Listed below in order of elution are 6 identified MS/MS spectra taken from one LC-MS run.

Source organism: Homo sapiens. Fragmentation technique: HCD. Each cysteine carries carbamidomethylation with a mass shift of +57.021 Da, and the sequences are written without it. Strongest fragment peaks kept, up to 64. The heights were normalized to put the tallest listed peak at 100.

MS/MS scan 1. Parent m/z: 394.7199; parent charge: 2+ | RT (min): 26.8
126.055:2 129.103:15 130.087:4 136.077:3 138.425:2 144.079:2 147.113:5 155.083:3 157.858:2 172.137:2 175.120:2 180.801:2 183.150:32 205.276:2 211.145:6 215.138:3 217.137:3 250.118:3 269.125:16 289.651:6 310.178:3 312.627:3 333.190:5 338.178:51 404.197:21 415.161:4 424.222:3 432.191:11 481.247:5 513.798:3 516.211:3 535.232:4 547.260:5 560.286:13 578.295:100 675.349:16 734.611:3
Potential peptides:
1) LPPGNYK, probability 99%
Modified residues: none | Formula: C37H57N9O10 | Monoisotopic mass: 787.4228 Da | Precursor mass error: +3.1 ppm | Source protein: Fibroblast growth factor 1 (FGF1, P05230)
Labelled peaks: y1 +K (147.113); y2 +Y (310.178); y3 +N (424.222); y4 +G (481.247); y5 +P (578.295); y5^2+ (289.651); y6 +P (675.349); y6^2+ (338.178); b2 +LP (211.145); y1-H2O (129.103); y1-NH3 (130.087); a2 (183.150); PG internal (155.083); PGN internal (269.125); PGNY internal (432.191); immonium Y (136.077)

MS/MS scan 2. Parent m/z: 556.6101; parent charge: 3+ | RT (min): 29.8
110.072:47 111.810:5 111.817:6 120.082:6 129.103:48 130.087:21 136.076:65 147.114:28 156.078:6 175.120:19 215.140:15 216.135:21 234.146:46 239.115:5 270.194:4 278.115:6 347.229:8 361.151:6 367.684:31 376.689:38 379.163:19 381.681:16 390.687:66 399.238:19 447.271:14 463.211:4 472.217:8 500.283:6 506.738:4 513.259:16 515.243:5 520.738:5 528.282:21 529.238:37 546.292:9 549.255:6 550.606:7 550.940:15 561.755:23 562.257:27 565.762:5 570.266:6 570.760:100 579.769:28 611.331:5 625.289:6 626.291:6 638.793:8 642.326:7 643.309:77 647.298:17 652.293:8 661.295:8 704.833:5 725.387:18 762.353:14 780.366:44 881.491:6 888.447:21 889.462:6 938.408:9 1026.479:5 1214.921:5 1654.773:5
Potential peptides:
1) RLEEN(+0.98)HYNTYISK, probability 99%
Modified residues: deamidation on N5 | Formula: C73H110N20O25 | Monoisotopic mass: 1666.7951 Da | Precursor mass error: +8.0 ppm | Source protein: Fibroblast growth factor 1 (FGF1, P05230)
Labelled peaks: y1 +K (147.114); y2 +S (234.146); y3 +I (347.229); y6 +NTY (725.387); y7 +Y (888.447); y8^2+ +H (513.259); b2 +RL (270.194); b3 +E (399.238); b4 +E (528.282); b5 +N(+0.98) (643.309); b6 +H (780.366); b6^2+ (390.687); b7^2+ +Y (472.217); b8^2+ +N (529.238); b9^2+ +T (579.769); b10^2+ +Y (661.295); y1-H2O (129.103); y1-NH3 (130.087); y2-H2O (216.135); y9-NH3^2+ (562.257); y10-H2O^2+ (626.291); b5-H2O (625.289); b6-H2O (762.353); b6-H2O^2+ (381.681); b7-H2O^2+ (463.211); b10-H2O^2+ (652.293); a4 (500.283); precursor-H2O^3+ (550.606); precursor-NH3^3+ (550.940); YN internal (278.115); YNT-H2O internal (361.151); YNT internal (379.163); immonium H (110.072); immonium Y (136.076)

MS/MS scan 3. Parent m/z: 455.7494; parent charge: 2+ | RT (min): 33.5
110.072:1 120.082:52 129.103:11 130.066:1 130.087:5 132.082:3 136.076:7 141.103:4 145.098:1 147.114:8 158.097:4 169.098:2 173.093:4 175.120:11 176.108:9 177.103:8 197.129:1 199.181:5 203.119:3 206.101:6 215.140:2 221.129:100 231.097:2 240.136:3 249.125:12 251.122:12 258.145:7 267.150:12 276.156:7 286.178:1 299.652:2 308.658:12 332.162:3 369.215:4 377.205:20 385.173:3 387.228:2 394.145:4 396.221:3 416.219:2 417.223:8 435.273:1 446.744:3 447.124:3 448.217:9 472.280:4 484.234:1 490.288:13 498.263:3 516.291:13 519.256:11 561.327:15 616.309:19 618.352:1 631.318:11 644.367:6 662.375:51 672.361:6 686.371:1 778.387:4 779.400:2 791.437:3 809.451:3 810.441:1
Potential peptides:
1) TFTALTEK, probability 99%
Modified residues: none | Formula: C41H67N9O14 | Monoisotopic mass: 909.4807 Da | Precursor mass error: +3.8 ppm | Source protein: Fibroblast growth factor 1 (FGF1, P05230)
Labelled peaks: y1 +K (147.114); y2 +E (276.156); y3 +T (377.205); y4 +L (490.288); y5 +A (561.327); y6 +T (662.375); y7 +F (809.451); b2 +TF (249.125); y1-H2O (129.103); y1-NH3 (130.087); y2-H2O (258.145); y4-H2O (472.280); y6-H2O (644.367); y7-H2O (791.437); y7-H2O^2+ (396.221); b3-H2O (332.162); a2 (221.129); precursor-H2O^2+ (446.744); TA-CO internal (145.098); TA internal (173.093); LT-H2O internal (197.129); LT internal (215.140); TE internal (231.097); TAL internal (286.178); TALT internal (387.228); immonium F (120.082)

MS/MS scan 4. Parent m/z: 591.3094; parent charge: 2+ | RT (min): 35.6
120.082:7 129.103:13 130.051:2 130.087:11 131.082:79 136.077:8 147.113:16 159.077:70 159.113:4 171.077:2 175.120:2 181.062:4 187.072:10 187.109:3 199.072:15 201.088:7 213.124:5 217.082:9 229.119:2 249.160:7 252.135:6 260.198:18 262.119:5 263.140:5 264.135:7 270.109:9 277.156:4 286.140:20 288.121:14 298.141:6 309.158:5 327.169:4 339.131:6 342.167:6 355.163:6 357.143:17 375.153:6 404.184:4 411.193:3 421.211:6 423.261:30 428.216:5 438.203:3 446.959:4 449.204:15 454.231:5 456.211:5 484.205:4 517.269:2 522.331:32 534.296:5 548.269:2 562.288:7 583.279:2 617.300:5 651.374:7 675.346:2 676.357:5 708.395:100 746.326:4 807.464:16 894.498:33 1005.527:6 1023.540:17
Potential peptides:
1) SAESVGEVYIK, probability 99%
Modified residues: none | Formula: C52H84N12O19 | Monoisotopic mass: 1180.5976 Da | Precursor mass error: +5.6 ppm | Source protein: Fibroblast growth factor 1 (FGF1, P05230)
Labelled peaks: y1 +K (147.113); y2 +I (260.198); y3 +Y (423.261); y4 +V (522.331); y5 +E (651.374); y6 +G (708.395); y7 +V (807.464); y8 +S (894.498); y9 +E (1023.540); b2 +SA (159.077); b3 +E (288.121); b4 +S (375.153); y1-H2O (129.103); y1-NH3 (130.087); y9-H2O (1005.527); b3-H2O (270.109); b4-H2O (357.143); b5-H2O (456.211); a2 (131.082); SV-CO internal (159.113); GE internal (187.072); SV internal (187.109); ES-H2O internal (199.072); AE internal (201.088); ES internal (217.082); EV internal (229.119); YI-CO internal (249.160); VY internal (263.140); YI internal (277.156); VGE internal (286.140); GEVY internal (449.204); immonium Y (136.077)

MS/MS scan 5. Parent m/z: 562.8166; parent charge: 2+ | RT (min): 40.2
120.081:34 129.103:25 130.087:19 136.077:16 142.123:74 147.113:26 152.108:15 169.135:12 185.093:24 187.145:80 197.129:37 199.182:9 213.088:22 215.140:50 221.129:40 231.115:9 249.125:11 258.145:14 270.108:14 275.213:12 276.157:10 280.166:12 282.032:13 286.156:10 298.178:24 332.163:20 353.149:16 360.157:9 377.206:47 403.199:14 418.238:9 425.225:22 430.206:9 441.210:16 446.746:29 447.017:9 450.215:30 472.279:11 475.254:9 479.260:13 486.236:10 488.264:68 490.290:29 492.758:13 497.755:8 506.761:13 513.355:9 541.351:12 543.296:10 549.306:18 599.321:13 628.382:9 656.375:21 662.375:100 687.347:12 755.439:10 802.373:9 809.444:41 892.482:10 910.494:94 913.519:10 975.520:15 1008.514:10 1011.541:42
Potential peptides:
1) ITTFTALTEK, probability 99%
Modified residues: none | Formula: C51H85N11O17 | Monoisotopic mass: 1123.6125 Da | Precursor mass error: +5.5 ppm | Source protein: Fibroblast growth factor 1 (FGF1, P05230)
Labelled peaks: y1 +K (147.113); y2 +E (276.157); y3 +T (377.206); y4 +L (490.290); y6 +TA (662.375); y7 +F (809.444); y8 +T (910.494); y9 +T (1011.541); b2 +IT (215.140); y1-H2O (129.103); y1-NH3 (130.087); y2-H2O (258.145); y4-H2O (472.279); y8-H2O (892.482); y8-H2O^2+ (446.746); y9-NH3^2+ (497.755); b2-H2O (197.129); b3-H2O (298.178); a2 (187.145); TF-CO internal (221.129); TF-H2O internal (231.115); TF internal (249.125); immonium F (120.081)

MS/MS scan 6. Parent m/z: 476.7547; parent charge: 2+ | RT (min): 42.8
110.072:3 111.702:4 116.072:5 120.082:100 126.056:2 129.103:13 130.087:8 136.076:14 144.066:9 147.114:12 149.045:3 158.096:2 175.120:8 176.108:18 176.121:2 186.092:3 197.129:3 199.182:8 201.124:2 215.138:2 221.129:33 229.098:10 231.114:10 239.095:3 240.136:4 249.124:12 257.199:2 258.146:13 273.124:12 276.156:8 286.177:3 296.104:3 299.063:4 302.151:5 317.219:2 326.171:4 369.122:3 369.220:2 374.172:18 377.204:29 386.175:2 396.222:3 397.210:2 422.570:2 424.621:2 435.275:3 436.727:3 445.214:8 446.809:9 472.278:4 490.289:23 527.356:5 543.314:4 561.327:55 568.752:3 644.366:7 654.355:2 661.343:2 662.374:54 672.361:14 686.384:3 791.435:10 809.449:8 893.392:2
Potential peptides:
1) (+42.01)-TFTALTEK, probability 99%
Modified residues: acetylation on the N-terminus | Formula: C43H69N9O15 | Monoisotopic mass: 951.4913 Da | Precursor mass error: +3.7 ppm | Source protein: Fibroblast growth factor 1 (FGF1, P05230)
Labelled peaks: y1 +K (147.114); y2 +E (276.156); y3 +T (377.204); y4 +L (490.289); y5 +A (561.327); y6 +T (662.374); y7 +F (809.449); b1 +(+42.01)-T (144.066); y1-H2O (129.103); y1-NH3 (130.087); y2-H2O (258.146); y4-H2O (472.278); y5-H2O (543.314); y6-H2O (644.366); y7-H2O (791.435); y7-H2O^2+ (396.222); b2-H2O (273.124); b3-H2O (374.172); b4-H2O (445.214); a1 (116.072); LT-H2O internal (197.129); LT internal (215.138); FT-CO internal (221.129); FT-H2O internal (231.114); FT internal (249.124); TAL internal (286.177); immonium F (120.082)